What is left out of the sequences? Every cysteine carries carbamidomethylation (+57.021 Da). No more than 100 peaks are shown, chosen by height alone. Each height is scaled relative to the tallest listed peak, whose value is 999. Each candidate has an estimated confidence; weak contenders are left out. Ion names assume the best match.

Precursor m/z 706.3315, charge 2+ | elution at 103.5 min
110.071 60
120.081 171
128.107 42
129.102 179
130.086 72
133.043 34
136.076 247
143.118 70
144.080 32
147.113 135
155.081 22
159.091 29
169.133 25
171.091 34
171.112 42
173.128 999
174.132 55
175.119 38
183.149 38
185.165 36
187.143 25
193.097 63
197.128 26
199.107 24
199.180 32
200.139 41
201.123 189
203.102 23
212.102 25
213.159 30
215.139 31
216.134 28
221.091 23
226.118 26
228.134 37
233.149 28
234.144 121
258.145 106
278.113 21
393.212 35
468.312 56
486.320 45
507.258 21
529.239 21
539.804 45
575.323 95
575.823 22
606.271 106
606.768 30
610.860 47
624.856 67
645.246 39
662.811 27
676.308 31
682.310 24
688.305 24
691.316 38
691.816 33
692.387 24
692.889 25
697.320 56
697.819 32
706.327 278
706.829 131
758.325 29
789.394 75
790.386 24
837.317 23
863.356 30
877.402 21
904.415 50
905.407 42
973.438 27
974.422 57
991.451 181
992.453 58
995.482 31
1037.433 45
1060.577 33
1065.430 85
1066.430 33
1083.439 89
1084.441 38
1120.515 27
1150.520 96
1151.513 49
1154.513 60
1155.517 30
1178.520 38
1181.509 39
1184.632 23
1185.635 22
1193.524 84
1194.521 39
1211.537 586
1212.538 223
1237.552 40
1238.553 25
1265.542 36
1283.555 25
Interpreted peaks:
y1+ +K: 147.113
y2+ +S: 234.144
y4+ +CL: 507.258
y7+ +D(na)LF: 904.415
y8+ +S: 991.451
y9+ +Y: 1154.513
y10+ +G: 1211.537
y10++: 606.271
y11++ +I: 662.811
b2+ +SI: 201.123
b3+ +G: 258.145
b6+ +YSD(na): 645.246
b7+ +L: 758.325
b8+ +F: 905.407
b9+ +C: 1065.430
b10+ +L: 1178.520
b11+ +S: 1265.542
y1-H2O+: 129.102
y1-NH3+: 130.086
y2-H2O+: 216.134
y8-H2O+: 973.438
y8-NH3+: 974.422
y10-H2O+: 1193.524
a2+: 173.128
a8+: 877.402
a9+: 1037.433
a10+: 1150.520
a11+: 1237.552
p-H2O++: 697.320
p++: 706.327
IG-CO internal: 143.118
IG internal: 171.112
GY-CO internal: 193.097
GY internal: 221.091
Imm-F: 120.081
Imm-C(cam): 133.043
Imm-Y: 136.076
a2+ isotope: 174.132
y10++ isotope: 606.768
p-H2O++ isotope: 697.819
p++ isotope: 706.829
y8+ isotope: 992.453
b9+ isotope: 1066.430
a10+ isotope: 1151.513
y9+ isotope: 1155.517
y10-H2O+ isotope: 1194.521
y10+ isotope: 1212.538
a11+ isotope: 1238.553
Call: SIGYSDLFCLSK with a sodium ion in place of a proton (+21.982 Da); the site is not settled
Match probability: 0.90

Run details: Sampled organism(s): Bos taurus. Sample details: material: rod outer segment membranes. Enzyme: trypsin. Note that the data were acquired on Orbitrap Exploris 480 with HCD fragmentation.